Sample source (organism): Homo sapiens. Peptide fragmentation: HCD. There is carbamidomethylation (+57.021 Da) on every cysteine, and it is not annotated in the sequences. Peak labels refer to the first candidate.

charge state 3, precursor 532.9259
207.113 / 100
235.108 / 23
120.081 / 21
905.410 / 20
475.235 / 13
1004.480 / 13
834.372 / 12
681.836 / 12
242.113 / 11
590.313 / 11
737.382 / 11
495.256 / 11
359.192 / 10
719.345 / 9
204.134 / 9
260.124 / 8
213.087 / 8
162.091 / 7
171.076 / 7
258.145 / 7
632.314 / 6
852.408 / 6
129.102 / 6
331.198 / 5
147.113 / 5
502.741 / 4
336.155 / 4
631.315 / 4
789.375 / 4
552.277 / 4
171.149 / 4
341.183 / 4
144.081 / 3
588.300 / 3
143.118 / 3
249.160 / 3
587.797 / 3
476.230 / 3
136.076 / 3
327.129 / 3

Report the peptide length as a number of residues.
The peptide is 15 residues long.

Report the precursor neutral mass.
The m/z less the proton mass (1.00728), all multiplied by 3, is 1595.756 Da.

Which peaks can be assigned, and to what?
120.081: Imm-F
129.102: y1-18
136.076: Imm-Y
147.113: y1
204.134: y2
207.113: a2
235.108: b2
242.113: int(TSA-18)
258.145: int(SAV)
260.124: int(TSA)
336.155: b3
359.192: int(TSAV)
495.256: y4
502.741: y9^2+
552.277: y10^2+
587.797: y11^2+
588.300: y11^2+ 13C
631.315: y12^2+
632.314: y5
681.836: y13^2+
719.345: y6
834.372: y7
905.410: y8
1004.480: y9

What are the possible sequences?
SFTSAVVADSHYQGK
ID confidence: 99%
Alternative assignments: none close

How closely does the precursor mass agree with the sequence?
By calculation the m/z is 532.9266, which means an error of -1.3 ppm.